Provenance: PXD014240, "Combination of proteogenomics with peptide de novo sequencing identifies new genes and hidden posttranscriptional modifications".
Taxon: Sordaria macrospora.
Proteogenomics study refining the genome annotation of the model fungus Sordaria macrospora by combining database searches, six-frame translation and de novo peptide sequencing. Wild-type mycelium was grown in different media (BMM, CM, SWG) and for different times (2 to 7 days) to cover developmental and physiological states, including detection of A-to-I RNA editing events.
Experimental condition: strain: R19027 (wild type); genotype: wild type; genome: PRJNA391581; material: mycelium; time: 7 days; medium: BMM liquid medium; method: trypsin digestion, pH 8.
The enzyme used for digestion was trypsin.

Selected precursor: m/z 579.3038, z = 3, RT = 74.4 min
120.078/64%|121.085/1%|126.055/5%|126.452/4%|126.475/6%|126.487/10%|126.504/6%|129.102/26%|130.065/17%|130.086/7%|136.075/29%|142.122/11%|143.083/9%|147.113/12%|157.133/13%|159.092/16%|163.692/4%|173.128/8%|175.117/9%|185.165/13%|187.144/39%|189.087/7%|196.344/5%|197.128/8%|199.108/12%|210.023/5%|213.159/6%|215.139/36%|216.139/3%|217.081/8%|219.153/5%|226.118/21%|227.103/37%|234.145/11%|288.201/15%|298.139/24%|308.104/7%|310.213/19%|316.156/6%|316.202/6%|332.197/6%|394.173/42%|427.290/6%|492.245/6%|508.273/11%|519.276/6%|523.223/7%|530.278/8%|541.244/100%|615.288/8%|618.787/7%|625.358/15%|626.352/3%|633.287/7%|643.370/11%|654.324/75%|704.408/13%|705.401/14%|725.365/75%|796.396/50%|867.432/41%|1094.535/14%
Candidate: LTLVSEPEAAALFC[+57.0215]SK
Probability correct: 99%
Chemical formula: C77H126N18O25S; Calculated monoisotopic mass: 1734.8862 Da; Precursor error: +1.9 ppm; Bond coverage: 11 of 15; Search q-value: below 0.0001; Protein match: Uncharacterized protein (SMACR_01267, A0A8S9A063); Observed mass: 1734.890 Da
Marked peaks:
* 147.113 = y1 +K
* 234.145 = y2 +S
* 394.173 = y3 +C[+57.0215]
* 541.244 = y4 +F
* 654.324 = y5 +L
* 725.365 = y6 +A
* 796.396 = y7 +A
* 867.432 = y8 +A
* 215.139 = b2 +LT
* 427.290 = b4 +LV
* 643.370 = b6 +SE
* 129.102 = y1-18
* 130.086 = y1-17
* 197.128 = b2-18
* 310.213 = b3-18
* 625.358 = b6-18
* 187.144 = a2
* 143.083 = AA internal
* 185.165 = LV-28 internal
* 189.087 = SE-28 internal
* 199.108 = EP-28 internal
* 213.159 = LV internal
* 217.081 = SE internal
* 227.103 = EP internal
* 298.139 = PEA internal
* 308.104 = FC[+57.0215] internal
* 332.197 = ALF internal